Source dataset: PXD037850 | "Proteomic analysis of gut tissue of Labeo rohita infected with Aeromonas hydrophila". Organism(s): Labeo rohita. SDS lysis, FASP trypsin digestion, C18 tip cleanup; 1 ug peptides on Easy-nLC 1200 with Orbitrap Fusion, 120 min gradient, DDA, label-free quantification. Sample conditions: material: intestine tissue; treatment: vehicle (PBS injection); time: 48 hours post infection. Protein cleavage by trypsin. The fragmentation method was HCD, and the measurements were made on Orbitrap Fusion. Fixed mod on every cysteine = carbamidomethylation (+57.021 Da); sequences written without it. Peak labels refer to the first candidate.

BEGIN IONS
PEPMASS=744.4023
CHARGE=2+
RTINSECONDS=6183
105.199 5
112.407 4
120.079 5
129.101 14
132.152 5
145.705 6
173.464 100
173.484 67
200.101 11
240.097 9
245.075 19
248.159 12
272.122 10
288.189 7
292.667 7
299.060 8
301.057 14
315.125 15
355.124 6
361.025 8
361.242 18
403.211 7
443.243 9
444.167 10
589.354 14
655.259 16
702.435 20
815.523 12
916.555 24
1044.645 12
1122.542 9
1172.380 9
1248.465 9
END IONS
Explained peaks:
ion	m/z
y2+	248.159
y3+	361.242
y5+	589.354
y6+	702.435
y7+	815.523
y8+	916.555
y9+	1044.645
b2+	200.101
b3+	315.125
b4+	444.167
y1-H2O+	129.101
b6-H2O+	655.259
int(TIID)	443.243
Best candidate: (+43.01)-GVDEQTIIDILTK
How sure: 0.85
Modified residues: carbamylation on the N-terminus
Monoisotopic mass: 1486.7879 Da
Matched intensity: 37%
Bond coverage: 9 of 12
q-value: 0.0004
Measured neutral mass: 1486.790 Da